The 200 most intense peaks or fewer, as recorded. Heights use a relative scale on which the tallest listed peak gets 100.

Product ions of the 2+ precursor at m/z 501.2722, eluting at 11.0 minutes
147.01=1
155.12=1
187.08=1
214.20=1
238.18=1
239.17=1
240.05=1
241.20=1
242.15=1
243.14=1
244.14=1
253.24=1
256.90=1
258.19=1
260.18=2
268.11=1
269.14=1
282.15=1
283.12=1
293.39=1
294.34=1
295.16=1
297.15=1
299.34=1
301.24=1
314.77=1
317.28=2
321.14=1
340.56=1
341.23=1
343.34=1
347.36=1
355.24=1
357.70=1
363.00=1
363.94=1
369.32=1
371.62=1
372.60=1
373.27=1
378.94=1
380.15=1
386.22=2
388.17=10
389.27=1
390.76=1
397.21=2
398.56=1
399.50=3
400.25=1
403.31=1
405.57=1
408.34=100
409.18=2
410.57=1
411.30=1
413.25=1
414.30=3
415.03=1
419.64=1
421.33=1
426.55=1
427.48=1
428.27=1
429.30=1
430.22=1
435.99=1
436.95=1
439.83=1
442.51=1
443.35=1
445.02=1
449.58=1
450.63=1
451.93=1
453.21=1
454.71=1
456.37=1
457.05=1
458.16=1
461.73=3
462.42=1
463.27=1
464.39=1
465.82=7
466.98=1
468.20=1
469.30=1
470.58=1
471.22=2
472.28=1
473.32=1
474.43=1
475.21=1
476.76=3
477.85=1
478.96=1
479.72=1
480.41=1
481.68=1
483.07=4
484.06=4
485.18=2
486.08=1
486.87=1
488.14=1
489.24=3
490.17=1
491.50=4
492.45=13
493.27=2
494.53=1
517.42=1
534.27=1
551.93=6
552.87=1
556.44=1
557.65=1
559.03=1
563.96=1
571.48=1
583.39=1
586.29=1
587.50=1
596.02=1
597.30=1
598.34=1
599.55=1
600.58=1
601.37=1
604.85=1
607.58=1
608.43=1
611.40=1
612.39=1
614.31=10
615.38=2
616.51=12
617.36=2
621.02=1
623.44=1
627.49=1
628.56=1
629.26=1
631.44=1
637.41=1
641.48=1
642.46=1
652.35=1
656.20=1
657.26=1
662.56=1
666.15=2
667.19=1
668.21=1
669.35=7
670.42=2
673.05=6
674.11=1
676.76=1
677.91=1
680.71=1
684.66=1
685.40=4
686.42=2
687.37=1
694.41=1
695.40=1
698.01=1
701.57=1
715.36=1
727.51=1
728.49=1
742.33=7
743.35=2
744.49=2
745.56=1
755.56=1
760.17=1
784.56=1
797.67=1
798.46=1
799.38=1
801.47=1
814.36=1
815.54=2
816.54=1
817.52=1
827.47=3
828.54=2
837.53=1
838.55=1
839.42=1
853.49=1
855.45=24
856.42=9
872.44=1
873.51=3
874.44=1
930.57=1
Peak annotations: 317.28 y3 +GLK, 388.17 y4 +A, 408.34 y8^2, 465.82 y9^2 +D, 485.18 b5, 614.31 b6 +E, 685.40 b7 +A, 742.33 b8 +G, 855.45 b9 +L, 827.47 a9, 492.45 precursor-H2O^2, 389.27 y4 isotope, 486.08 b5 isotope, 615.38 b6 isotope, 686.42 b7 isotope, 743.35 b8 isotope, 856.42 b9 isotope
Sequence: ADAAREAGLK
Confidence in the match: 99%
Not ruled out: none in contention
Calculated mass: 1000.5302 Da; Bond coverage: 7 of 9; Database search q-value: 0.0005; Specificity: one end was not made by the enzyme

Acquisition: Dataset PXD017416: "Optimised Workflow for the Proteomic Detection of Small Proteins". The sample under study is from Bacillus subtilis subsp. subtilis str. 168. Conditions of this sample: strain: 168 trp+; material: cells (intracellular proteins); extract: Lys-C digest; method: LTQ Orbitrap Elite, CID. The technique used to fragment the peptides was CID. Fragment tolerance: 0.5 m/z.